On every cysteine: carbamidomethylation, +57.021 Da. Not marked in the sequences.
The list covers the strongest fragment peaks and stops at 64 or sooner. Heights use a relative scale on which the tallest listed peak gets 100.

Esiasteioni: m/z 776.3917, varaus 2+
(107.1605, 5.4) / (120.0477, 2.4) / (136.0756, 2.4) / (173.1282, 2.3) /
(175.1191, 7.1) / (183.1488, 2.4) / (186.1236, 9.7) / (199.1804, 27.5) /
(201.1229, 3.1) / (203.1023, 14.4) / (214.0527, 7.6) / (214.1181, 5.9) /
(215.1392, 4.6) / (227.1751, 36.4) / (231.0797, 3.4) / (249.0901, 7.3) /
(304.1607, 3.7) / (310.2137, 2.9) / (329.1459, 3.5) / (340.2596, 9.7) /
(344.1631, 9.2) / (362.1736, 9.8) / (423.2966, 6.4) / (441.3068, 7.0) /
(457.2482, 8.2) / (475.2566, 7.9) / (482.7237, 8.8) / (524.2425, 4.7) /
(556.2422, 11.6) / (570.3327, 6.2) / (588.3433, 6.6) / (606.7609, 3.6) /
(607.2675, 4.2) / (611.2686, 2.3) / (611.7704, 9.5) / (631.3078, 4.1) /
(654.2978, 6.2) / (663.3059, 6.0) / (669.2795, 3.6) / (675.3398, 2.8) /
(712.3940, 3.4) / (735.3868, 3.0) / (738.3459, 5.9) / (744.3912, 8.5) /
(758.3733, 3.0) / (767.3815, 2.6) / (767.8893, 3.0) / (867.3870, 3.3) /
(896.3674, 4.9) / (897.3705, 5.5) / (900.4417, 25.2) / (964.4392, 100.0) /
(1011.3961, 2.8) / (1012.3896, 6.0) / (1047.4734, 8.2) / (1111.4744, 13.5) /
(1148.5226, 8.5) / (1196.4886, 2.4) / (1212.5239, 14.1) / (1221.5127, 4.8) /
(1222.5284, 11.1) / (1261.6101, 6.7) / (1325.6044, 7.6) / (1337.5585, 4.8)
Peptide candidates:
* LILTM(+15.99)PESM(+15.99)SIER (very high)
Modifications: oxidation on M5 and oxidation on M9
Calculated mass: 1550.7684 Da
Mass error: +0.3 ppm
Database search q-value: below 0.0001
Order taken from the database: S8-I11
Assignments:
175.1191,y1
304.1607,y2
738.3459,y6
867.3870,y7
964.4392,y8
482.7237,y8++
1111.4744,y9
556.2422,y9++
1212.5239,y10
606.7609,y10++
1325.6044,y11
663.3059,y11++
227.1751,b2
340.2596,b3
441.3068,b4
588.3433,b5
900.4417,y8-CH4SO
1047.4734,y9-CH4SO
524.2425,y9-CH4SO++
1148.5226,y10-CH4SO
1261.6101,y11-CH4SO
631.3078,y11-CH4SO++
654.2978,y11-H2O++
423.2966,b4-H2O
570.3327,b5-H2O
199.1804,a2
744.3912,precursor-CH4SO++
767.3815,precursor-H2O++
173.1282,SI-CO internal
201.1229,SI internal
215.1392,LT internal
231.0797,TM(+15.99)-H2O internal
249.0901,TM(+15.99) internal
344.1631,LTM(+15.99)-H2O internal
362.1736,LTM(+15.99) internal
475.2566,ILTM(+15.99) internal
607.2675,y10++ isotope
767.8893,precursor-H2O++ isotope

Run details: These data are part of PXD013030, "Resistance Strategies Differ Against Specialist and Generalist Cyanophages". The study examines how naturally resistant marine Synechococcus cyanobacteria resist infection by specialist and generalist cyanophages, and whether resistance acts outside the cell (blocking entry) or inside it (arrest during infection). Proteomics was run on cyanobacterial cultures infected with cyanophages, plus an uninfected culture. Recorded for this sample: organism: Synechococcus; treatment: cyanophage infection. Digestion was done with trypsin. Fragmentation: HCD; instrument: Q Exactive.